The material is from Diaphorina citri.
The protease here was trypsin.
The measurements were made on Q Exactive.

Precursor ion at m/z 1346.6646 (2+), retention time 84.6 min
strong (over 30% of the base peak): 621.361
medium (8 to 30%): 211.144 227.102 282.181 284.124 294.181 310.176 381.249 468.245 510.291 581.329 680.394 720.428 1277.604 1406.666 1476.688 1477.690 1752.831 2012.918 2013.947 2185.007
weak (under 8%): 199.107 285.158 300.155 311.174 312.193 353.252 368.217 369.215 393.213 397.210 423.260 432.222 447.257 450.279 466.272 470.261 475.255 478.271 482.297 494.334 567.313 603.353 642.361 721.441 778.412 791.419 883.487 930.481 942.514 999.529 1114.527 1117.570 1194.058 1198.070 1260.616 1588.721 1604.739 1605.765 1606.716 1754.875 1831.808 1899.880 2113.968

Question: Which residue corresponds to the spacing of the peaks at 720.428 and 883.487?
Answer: The peaks are 163.059 apart, matching tyrosine (Y) with residue mass 163.063.

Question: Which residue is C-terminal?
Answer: The residue is lysine (K).

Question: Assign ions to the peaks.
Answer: 310.176 y(2); 423.260 y(3); 621.361 y(5); 720.428 y(6); 883.487 y(7); 1476.688 y(12); 1604.739 y(13); 2012.918 y(16); 300.155 b(3); 397.210 b(4); 510.291 b(5); 581.329 b(6); 680.394 b(7); 603.353 y(5)-H2O; 369.215 a(4); 482.297 a(5); 282.181 internal PIA; 284.124 internal GEP; 285.158 internal AVN; 294.181 internal PTL-H2O; 312.193 internal PTL; 381.249 internal PIAV; 432.222 internal AVNF; 475.255 internal PTLY; 642.361 internal PIAVNF; 1477.690 y(12) 13C

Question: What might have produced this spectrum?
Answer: LGEPIAVNFFQAEYDDYVPTLYK, probability 0.99

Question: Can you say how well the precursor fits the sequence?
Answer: The error is +1.4 ppm, given a calculated m/z of 1346.6627.